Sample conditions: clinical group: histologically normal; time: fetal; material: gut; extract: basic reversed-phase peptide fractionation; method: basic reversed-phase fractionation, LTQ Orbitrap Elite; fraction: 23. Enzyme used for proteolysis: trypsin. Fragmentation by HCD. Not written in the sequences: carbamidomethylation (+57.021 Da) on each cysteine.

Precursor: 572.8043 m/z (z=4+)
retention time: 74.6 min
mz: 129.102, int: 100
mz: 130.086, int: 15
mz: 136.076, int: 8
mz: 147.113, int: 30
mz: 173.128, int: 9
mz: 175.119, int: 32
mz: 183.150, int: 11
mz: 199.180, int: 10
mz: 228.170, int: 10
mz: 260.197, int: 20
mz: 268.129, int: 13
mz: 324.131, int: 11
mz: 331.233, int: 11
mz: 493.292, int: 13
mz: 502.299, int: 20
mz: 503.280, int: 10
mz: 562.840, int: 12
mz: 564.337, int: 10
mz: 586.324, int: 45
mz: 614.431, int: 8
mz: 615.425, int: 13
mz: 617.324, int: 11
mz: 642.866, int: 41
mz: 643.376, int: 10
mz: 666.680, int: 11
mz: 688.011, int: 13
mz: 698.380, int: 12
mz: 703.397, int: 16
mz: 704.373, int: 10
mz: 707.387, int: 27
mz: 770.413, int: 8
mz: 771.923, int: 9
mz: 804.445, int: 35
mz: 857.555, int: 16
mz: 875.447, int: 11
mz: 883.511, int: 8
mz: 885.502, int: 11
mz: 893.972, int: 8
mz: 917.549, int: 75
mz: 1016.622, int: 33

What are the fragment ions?
175.119: y1, 199.180: a2, 493.292: y8 2+, 502.299: y4, 586.324: y10 2+, 617.324: y5, 642.866: y11 2+, 688.011: y17 3+, 698.380: y12-H2O 2+, 707.387: y12 2+

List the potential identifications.
LLRM[Oxidation]ESEELADRVLDVVER - 99%